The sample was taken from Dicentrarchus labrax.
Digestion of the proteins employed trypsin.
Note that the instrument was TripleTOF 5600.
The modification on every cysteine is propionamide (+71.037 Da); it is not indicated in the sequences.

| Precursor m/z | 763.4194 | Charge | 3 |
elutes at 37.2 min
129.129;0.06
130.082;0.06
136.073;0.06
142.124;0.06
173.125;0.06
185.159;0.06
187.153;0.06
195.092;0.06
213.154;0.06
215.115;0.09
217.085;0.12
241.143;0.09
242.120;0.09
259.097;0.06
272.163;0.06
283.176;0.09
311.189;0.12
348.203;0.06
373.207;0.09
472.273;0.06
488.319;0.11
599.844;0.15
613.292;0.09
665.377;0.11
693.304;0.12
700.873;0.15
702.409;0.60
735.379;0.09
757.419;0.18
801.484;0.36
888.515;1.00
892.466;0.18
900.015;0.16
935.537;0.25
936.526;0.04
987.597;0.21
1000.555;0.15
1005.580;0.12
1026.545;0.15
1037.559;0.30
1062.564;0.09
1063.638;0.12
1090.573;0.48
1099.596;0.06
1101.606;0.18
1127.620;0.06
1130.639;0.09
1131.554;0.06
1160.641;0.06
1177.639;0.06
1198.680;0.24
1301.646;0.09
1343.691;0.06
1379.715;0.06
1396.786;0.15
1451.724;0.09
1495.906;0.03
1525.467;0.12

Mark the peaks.
- 272.163: b_3
- 488.319: y_4
- 599.844: y_11^2+
- 700.873: b_13^2+
- 702.409: y_6
- 735.379: b_14-H2O^2+
- 757.419: precursor-H2O^3+
- 801.484: y_7
- 888.515: y_8
- 892.466: b_8
- 900.015: y_16^2+
- 935.537: y_17^2+
- 987.597: y_9
- 1037.559: y_19^2+
- 1090.573: b_10
- 1198.680: y_11
- 1396.786: y_13

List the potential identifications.
LTGM[Oxidation]AFRVPTPNVSVVDLTVR
Certainty: firm
Other contenders: -

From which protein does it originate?
Glyceraldehyde-3-phosphate dehydrogenase (LOC127357436, A0A8C4F574), residues 275 to 295; it is shared, with other genes numbering 12.

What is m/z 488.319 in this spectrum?
m/z 488.319 = y_4; the last 4 residues (LTVR), charge 1+.

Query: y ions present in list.
y4, y6, y7, y8, y9, y11, y13, y16, y17 and y19.